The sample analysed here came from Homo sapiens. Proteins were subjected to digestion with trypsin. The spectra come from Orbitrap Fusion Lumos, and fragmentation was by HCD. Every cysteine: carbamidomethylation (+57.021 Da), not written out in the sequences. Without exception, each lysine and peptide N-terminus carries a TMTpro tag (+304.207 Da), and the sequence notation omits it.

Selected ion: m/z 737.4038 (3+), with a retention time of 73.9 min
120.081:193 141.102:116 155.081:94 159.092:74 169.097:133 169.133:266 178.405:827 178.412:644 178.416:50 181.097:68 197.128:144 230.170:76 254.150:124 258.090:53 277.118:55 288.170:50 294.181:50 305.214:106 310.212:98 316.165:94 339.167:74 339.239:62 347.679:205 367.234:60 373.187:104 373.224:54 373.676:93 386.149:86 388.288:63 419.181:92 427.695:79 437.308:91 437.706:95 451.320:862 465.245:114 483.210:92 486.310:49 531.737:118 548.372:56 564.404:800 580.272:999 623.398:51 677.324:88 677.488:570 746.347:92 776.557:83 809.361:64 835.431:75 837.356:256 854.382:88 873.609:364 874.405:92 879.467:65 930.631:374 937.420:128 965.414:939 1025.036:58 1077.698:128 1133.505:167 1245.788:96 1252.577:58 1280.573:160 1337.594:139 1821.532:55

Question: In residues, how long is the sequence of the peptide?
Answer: Its length is 14 residues.

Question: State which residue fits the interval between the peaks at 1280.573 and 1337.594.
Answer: The gap is 57.021, which matches glycine (G), residue mass 57.021.

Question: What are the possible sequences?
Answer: CDPCQPAFGPVLLK
Confidence: very high

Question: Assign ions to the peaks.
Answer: 580.272 b2, 965.414 b5, 451.320 y1, 564.404 y2, 677.488 y3, 930.631 y6, 873.609 y5, 169.133 internal PV-28, 837.356 b4, 120.081 imm. F, 1133.505 b7, 1280.573 b8, 197.128 internal PV, 1337.594 b9, 169.097 internal PA, 937.420 a5, 1077.698 y7, 254.150 internal GPV, 141.102 internal PA-28, 465.245 b1, 305.214 whole tag, 373.187 internal PAFG, 310.212 internal PVL, 1245.788 y9, 316.165 internal PAF, 155.081 internal GP, 437.308 y5^2, 677.324 b3, 386.149 internal PCQ, 776.557 y4, 809.361 a4, 367.234 internal GPVL, 1252.577 a8, 258.090 internal PC, 623.398 y9^2

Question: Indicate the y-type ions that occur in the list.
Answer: y1, y2, y3, y4, y5, y6, y7 and y9.

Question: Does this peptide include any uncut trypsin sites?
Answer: None present.